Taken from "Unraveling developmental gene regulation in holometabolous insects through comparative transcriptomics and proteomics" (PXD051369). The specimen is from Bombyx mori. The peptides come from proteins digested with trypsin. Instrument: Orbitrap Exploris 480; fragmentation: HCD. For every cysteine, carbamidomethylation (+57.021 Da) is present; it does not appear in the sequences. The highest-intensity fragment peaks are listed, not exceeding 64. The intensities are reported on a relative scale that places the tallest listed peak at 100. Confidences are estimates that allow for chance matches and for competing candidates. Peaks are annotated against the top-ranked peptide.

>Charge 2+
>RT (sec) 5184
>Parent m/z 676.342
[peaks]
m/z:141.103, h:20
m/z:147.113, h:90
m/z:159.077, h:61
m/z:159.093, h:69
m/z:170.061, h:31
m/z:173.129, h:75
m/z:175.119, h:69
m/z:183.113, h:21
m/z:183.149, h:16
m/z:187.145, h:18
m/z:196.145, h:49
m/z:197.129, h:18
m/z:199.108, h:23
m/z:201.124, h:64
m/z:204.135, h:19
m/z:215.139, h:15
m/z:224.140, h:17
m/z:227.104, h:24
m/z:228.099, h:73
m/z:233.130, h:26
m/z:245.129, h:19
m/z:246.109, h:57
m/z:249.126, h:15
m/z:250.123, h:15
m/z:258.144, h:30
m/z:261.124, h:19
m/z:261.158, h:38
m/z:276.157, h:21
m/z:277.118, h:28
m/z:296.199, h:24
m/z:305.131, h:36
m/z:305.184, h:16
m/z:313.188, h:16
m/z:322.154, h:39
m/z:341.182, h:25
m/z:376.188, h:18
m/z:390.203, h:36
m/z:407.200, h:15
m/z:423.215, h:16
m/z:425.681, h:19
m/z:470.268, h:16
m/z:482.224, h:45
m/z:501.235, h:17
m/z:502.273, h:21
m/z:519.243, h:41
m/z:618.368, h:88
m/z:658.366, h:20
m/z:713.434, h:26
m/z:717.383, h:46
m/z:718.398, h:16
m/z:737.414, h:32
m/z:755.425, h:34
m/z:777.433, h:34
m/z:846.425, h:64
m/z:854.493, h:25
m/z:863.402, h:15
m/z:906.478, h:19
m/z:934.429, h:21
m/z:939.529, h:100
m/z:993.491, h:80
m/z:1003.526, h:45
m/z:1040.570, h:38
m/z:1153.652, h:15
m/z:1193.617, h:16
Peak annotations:
y1 147.11
b2 159.08
b3-H2O 228.10
b3 246.11
y2-H2O 258.14
y2 276.16
b4-H2O 341.18
int. FEV 376.19
y3 390.20
y4-H2O 501.24
y4 519.24
y6 717.38
y7 846.43
y8 993.49
y10 1193.62
Candidate peptides: {"SASLFEVVENEK": 0.99}
PTMs: none
Intensity explained: 31%
Cleavages seen: 9 of 11
Protein match: Presequence protease, mitochondrial (A0A8R2AIX7)
Taxon: Bombyx mori
Precursor neutral mass: 1350.669 Da
Stretches of unproven order: S1-A2